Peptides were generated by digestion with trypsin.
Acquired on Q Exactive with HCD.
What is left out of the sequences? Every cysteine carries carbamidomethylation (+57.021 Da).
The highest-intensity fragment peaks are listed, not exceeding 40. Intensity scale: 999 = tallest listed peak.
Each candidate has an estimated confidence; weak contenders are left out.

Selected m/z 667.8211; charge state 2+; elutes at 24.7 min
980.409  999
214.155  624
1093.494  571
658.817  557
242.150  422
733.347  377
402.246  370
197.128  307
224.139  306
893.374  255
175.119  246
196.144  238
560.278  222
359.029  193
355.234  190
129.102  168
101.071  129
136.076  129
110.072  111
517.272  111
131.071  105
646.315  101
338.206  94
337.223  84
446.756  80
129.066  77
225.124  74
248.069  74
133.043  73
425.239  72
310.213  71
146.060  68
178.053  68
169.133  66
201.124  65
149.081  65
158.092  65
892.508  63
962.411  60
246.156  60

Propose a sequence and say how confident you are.
QLISCSEDGAVR (confidence 99%)

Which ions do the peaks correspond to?
  980.409 y9
  214.155 a2
  1093.494 y10
  658.817 p-H2O^2
  242.150 b2
  733.347 y7
  402.246 y4
  224.139 b2-H2O
  893.374 y8
  175.119 y1
  355.234 b3
  101.071 a1
  517.272 y5
  646.315 y6
  338.206 b3-NH3
  337.223 b3-H2O
  129.066 int(GA)
  225.124 b2-NH3
  248.069 int(SC)
  133.043 C(cam) immonium
  425.239 b4-NH3
  201.124 int(IS)
  158.092 y1-NH3

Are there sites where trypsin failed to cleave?
No, none.

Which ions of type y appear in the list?
y1, y4, y5, y6, y7, y8, y9 and y10.

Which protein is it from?
WD repeat-containing protein 41 (Wdr41, Q3UDP0), residues 336 to 347.

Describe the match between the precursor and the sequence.
By calculation the m/z is 667.8221, which means an error of -1.5 ppm.